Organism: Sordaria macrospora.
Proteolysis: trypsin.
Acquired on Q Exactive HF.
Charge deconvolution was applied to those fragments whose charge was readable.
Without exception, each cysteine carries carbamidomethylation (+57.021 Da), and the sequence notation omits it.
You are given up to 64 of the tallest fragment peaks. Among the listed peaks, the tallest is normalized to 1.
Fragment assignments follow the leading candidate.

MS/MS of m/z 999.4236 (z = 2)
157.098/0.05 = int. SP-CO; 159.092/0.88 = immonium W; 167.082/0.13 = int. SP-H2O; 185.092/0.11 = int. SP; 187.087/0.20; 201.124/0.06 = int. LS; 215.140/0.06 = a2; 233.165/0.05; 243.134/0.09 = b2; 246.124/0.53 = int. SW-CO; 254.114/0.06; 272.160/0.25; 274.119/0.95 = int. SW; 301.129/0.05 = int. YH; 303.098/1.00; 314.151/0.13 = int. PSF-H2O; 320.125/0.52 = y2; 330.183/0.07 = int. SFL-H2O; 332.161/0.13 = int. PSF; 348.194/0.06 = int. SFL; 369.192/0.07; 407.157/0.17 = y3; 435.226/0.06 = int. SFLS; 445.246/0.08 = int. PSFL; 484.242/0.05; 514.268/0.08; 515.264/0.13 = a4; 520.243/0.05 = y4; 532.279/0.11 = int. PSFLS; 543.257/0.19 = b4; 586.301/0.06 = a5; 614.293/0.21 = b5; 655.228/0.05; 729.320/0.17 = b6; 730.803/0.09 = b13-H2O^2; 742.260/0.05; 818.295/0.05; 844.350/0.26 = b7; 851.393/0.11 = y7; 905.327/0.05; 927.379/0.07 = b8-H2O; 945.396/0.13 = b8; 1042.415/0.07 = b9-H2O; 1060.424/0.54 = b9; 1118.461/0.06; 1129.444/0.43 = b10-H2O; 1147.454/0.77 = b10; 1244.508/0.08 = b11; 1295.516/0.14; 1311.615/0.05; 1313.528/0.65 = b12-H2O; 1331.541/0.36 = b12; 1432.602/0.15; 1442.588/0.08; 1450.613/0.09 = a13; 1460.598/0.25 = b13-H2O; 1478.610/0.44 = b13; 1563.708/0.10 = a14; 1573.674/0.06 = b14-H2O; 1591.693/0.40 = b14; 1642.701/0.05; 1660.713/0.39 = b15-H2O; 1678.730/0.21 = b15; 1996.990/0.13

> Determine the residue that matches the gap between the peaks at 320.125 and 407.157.
The gap comes to 87.032. The residue that fits is serine (S), residue mass 87.032.

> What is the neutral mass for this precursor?
1996.833 Da, the result of (m/z minus 1.00728) times 2.

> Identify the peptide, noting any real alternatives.
IEYHADDTDSPSFLSWD 99%

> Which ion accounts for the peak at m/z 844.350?
At m/z 844.350 the ion is b7, which denotes the first 7 residues (IEYHADD), charge 1+.

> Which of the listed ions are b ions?
b2, b4, b5, b6, b7, b8, b9, b10, b11, b12, b13, b14 and b15.

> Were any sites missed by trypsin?
Missed sites: 0.